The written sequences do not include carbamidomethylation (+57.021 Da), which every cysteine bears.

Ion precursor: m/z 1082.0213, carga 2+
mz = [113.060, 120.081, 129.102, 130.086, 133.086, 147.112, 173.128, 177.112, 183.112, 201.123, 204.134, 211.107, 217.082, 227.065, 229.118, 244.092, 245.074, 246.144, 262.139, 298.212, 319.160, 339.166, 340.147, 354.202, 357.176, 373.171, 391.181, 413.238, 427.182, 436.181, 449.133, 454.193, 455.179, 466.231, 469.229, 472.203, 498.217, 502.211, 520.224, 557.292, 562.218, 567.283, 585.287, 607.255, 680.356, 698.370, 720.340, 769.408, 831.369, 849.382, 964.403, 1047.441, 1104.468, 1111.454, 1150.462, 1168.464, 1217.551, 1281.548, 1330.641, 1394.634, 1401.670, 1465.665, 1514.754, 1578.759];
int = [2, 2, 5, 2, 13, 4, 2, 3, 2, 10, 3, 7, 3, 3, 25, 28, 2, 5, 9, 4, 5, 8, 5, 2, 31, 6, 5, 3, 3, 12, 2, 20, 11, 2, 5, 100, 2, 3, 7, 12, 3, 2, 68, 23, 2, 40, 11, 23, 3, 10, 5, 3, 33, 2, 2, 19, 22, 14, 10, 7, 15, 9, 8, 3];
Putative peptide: (fo)-SLQDIIAILGM(ox)DELSEEDK
Confidence: 0.90
Competing matches: none in contention
Precursor mass error: -0.9 ppm; Explained intensity: 90%; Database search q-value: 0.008; Neutral mass: 2162.028 Da; Order not shown by the fragments: S1-L2
Annotated peaks: b4 472.203, b5 585.287, b6 698.370, y10-CH4SO 1104.468, b3 357.176, internal-QD 244.092, b2 229.118, y5 607.255, b7 769.408, y11-CH4SO 1217.551, b4-H2O 454.193, y10 1168.464, y13-CH4SO 1401.670, y11 1281.548, a5 557.292, y6 720.340, b4-NH3 455.179, a2 201.123, y12-CH4SO 1330.641, y7 849.382, y13 1465.665, y2 262.139, y14-CH4SO 1514.754, b3-H2O 339.166, y4 520.224, y12 1394.634, b2-H2O 211.107, y3-H2O 373.171, y8 964.403, y3 391.181, y1-H2O 129.102, b3-NH3 340.147, y1 147.112, internal-IIA 298.212, y7-H2O 831.369, internal-DIIA 413.238, y14 1578.759, y4-H2O 502.211, internal-DE-H2O 227.065, internal-SE 217.082, y9-CH4SO 1047.441, y1-NH3 130.086, y9 1111.454, b6-H2O 680.356, internal-DE 245.074, y10-H2O 1150.462, internal-GM(ox)DE 449.133

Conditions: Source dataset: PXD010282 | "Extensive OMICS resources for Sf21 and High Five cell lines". Species listed for the study: Spodoptera frugiperda and Trichoplusia ni. Sample details: strain: Sf21; material: cells; extract: tryptic peptides, high pH reversed-phase prefractionated; method: MaxQuant Andromeda peak list, HCD FTMS. Digestion enzyme: trypsin. Note that fragments of known charge are reported as if singly charged.